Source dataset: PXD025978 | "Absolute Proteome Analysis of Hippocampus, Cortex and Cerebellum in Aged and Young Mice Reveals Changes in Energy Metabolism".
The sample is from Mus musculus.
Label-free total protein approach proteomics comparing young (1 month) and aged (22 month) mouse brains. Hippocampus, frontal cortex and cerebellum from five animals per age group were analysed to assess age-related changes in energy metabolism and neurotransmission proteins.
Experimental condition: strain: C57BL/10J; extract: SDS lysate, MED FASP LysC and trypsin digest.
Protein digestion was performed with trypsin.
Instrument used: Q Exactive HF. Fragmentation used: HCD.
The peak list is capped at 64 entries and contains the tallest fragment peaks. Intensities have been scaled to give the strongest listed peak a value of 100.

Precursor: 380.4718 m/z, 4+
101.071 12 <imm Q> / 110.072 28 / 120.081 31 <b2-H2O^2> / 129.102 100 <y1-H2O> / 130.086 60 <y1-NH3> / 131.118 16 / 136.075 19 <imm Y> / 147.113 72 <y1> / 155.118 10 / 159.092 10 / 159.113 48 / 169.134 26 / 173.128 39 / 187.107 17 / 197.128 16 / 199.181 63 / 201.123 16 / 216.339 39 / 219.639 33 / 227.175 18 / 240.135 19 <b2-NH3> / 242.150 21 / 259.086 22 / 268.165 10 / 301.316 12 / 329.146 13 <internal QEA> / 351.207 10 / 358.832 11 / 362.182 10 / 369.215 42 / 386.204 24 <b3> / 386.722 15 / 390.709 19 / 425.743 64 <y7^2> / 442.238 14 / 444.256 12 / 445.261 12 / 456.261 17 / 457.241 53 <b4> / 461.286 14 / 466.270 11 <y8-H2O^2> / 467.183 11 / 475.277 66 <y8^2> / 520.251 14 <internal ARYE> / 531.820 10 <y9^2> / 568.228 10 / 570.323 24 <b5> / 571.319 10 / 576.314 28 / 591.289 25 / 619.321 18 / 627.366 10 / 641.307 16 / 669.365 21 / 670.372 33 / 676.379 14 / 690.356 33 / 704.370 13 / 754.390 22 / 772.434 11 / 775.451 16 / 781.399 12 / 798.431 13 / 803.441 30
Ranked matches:
  KQEALVARYEALK (fairly confident, 90%)
Modified residues: none | Monoisotopic mass: 1517.8566 Da | Share of listed intensity explained: 38% | Residues the ladder does not order: K1-E3, A7-L12